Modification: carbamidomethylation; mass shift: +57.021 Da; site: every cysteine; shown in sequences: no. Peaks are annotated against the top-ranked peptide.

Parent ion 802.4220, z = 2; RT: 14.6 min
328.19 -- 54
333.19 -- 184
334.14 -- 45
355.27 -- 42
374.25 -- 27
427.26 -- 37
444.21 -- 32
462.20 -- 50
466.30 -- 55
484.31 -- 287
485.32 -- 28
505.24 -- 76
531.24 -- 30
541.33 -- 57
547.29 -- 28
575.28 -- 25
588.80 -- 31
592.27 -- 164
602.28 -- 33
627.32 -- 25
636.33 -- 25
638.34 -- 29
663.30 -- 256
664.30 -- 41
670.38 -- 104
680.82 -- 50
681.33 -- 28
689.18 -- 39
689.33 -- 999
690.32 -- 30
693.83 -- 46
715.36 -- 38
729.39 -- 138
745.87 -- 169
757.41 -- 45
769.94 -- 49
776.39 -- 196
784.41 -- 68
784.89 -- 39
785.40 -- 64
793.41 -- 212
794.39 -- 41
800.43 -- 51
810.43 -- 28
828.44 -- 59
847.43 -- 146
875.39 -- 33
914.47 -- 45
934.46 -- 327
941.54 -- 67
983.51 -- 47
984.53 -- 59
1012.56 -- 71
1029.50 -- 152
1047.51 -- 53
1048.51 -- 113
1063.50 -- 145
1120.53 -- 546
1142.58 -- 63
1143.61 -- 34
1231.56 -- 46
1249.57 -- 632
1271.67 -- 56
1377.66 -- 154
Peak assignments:
333.19 → y3
355.27 → b3
444.21 → internal-KEGE
466.30 → b4-18
484.31 → b4
505.24 → y5
541.33 → b5
592.27 → y6
627.32 → b13-18^2+
636.33 → b13^2+
663.30 → y7
670.38 → b6
680.82 → y14-17^2+
689.33 → y14^2+
715.36 → b15^2+
745.87 → y15^2+
757.41 → b7
776.39 → y8
793.41 → parent-18^2+
810.43 → b8-18
828.44 → b8
847.43 → y9
934.46 → y10
941.54 → b9
1012.56 → b10
1063.50 → y11
1120.53 → y12
1231.56 → y13-18
1249.57 → y13
1271.67 → b13
1377.66 → y14
Proposed sequence: LLKEGESALASGDASR [90%]
Modifications: none; Calculated monoisotopic mass: 1602.8213 Da; Precursor error: +5.1 ppm; Intensity explained: 76%; Source protein: Serine/threonine protein kinase (MXAN_6183, Q1CZ59); Protein's organism: Myxococcus xanthus; Neutral mass: 1602.829 Da; Order taken from the database: G12-D13, A14-S15

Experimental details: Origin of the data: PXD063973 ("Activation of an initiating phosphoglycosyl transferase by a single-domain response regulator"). Sample from Myxococcus xanthus DK 1622. Sample conditions: strain: DK1622 background; material: cells. Digestion protease: trypsin. Recorded with HCD fragmentation (instrument: Orbitrap Exploris 480).